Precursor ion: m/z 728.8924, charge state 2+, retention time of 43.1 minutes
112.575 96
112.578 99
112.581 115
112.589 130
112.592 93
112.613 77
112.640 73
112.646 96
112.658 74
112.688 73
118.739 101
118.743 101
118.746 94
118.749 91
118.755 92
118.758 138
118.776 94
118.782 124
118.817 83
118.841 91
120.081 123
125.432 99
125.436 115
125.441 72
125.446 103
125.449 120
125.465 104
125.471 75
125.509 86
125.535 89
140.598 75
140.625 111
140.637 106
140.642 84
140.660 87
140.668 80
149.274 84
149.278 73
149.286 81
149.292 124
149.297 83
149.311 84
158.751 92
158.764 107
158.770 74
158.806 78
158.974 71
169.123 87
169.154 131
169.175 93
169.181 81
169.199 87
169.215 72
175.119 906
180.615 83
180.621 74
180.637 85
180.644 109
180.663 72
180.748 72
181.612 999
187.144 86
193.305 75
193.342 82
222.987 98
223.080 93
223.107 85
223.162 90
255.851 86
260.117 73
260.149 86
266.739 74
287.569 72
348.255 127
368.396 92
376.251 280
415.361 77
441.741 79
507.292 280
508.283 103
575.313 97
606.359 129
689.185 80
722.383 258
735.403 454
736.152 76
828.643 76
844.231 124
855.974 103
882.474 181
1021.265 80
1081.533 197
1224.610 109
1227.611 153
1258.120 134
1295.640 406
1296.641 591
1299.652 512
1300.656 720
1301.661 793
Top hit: (+304.21)-AMVEFATLDR
Confidence in the match: 99%
Modifications: a TMTpro tag on the N-terminus
Theoretical neutral mass: 1455.7716 Da
Mass error: -1.0 ppm
Explained intensity: 21%
Bonds covered: 6 of 9
Protein match: E3 SUMO-protein ligase NSE2 (NSMCE2, Q96MF7)
Residues: 64-73
Interpreted peaks:
175.119	y1
735.403	b4
507.292	b2
376.251	b1
722.383	y6
1081.533	y9
882.474	b5
606.359	b3
348.255	a1
120.081	immonium F
575.313	y5

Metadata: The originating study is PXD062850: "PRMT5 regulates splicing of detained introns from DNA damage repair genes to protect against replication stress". The sample originates from Homo sapiens. Proteolysis was carried out with trypsin. Instrument used: Orbitrap Eclipse. Fragmentation used: HCD.